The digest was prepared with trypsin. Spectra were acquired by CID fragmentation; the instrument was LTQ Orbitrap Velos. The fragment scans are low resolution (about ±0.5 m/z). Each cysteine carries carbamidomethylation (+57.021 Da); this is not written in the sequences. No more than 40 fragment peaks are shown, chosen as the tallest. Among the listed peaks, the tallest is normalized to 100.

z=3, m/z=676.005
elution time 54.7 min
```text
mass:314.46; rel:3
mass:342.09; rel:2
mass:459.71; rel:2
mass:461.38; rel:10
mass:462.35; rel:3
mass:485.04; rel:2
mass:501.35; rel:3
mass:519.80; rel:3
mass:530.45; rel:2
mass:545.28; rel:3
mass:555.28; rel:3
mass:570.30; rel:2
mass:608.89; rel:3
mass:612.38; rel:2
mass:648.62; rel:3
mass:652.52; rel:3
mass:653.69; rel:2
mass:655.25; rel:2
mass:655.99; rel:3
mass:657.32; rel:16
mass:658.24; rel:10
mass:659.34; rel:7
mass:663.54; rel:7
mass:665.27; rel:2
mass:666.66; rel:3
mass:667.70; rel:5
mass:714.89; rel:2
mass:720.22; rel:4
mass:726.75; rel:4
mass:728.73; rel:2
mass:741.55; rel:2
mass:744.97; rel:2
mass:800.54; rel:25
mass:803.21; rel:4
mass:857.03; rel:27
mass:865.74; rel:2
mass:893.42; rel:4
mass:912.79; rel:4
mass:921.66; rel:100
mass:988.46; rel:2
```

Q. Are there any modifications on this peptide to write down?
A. No, nothing to report.

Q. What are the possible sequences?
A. ALELFTEIAEDKEQFDK (very high)

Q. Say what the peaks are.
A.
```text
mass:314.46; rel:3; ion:?
mass:342.09; rel:2; ion:?
mass:459.71; rel:2; ion:?
mass:461.38; rel:10; ion:?
mass:462.35; rel:3; ion:?
mass:485.04; rel:2; ion:?
mass:501.35; rel:3; ion:?
mass:519.80; rel:3; ion:y8(2+)
mass:530.45; rel:2; ion:?
mass:545.28; rel:3; ion:?
mass:555.28; rel:3; ion:y9(2+)
mass:570.30; rel:2; ion:?
mass:608.89; rel:3; ion:?
mass:612.38; rel:2; ion:?
mass:648.62; rel:3; ion:?
mass:652.52; rel:3; ion:?
mass:653.69; rel:2; ion:?
mass:655.25; rel:2; ion:?
mass:655.99; rel:3; ion:?
mass:657.32; rel:16; ion:b6-18
mass:658.24; rel:10; ion:?
mass:659.34; rel:7; ion:?
mass:663.54; rel:7; ion:?
mass:665.27; rel:2; ion:?
mass:666.66; rel:3; ion:?
mass:667.70; rel:5; ion:?
mass:714.89; rel:2; ion:?
mass:720.22; rel:4; ion:?
mass:726.75; rel:4; ion:y12(2+)
mass:728.73; rel:2; ion:?
mass:741.55; rel:2; ion:?
mass:744.97; rel:2; ion:?
mass:800.54; rel:25; ion:y13(2+) or b14-18(2+)
mass:803.21; rel:4; ion:?
mass:857.03; rel:27; ion:y14(2+)
mass:865.74; rel:2; ion:?
mass:893.42; rel:4; ion:?
mass:912.79; rel:4; ion:?
mass:921.66; rel:100; ion:y15(2+)
mass:988.46; rel:2; ion:b9
```

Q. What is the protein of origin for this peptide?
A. Histidine kinase/HSP90-like ATPase domain-containing protein (BN1708_011024, A0A0G4KWG1), residues 394 to 410; it is shared, with other genes numbering 3.

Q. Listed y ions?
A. y8, y9, y12, y14 and y15.